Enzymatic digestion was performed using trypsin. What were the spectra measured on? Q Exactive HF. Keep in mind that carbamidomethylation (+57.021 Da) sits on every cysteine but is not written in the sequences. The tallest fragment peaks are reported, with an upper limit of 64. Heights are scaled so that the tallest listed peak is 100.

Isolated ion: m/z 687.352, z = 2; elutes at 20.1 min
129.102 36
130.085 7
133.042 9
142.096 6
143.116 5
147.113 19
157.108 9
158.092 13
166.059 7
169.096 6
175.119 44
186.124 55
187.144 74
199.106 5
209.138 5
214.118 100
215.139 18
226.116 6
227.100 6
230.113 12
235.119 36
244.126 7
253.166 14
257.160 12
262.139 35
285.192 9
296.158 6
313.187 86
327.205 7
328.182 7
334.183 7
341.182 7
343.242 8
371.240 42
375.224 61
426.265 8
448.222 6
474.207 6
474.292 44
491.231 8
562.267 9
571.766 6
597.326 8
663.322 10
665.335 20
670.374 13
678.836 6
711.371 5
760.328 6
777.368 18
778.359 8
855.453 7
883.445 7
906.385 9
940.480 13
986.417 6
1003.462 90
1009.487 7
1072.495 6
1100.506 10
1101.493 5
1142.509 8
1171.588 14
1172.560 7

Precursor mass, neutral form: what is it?
The expression (m/z − 1.00728) × 2 evaluates to 1372.689 Da.

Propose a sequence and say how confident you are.
TLRPENTAGCVR
Conf.: very strong
Runners-up: none found

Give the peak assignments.
y1 (175.12) | y4 (491.23) | y5 (562.27) | y6 (663.32) | y7 (777.37) | y9 (1003.46) | b2 (215.14) | b3 (371.24) | b5 (597.33) | b6 (711.37) | b9 (940.48) | b10 (1100.51) | y1-H2O (157.11) | y1-NH3 (158.09) | y2-NH3 (257.16) | y4-NH3 (474.21) | y7-NH3 (760.33) | y9-NH3 (986.42) | y10-NH3++ (571.77) | a2 (187.14) | a3 (343.24) | prec-NH3++ (678.84) | internal TAG (230.11) | imm C(cam) (133.04)

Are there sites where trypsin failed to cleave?
No missed sites.

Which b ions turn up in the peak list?
b2, b3, b5, b6, b9 and b10.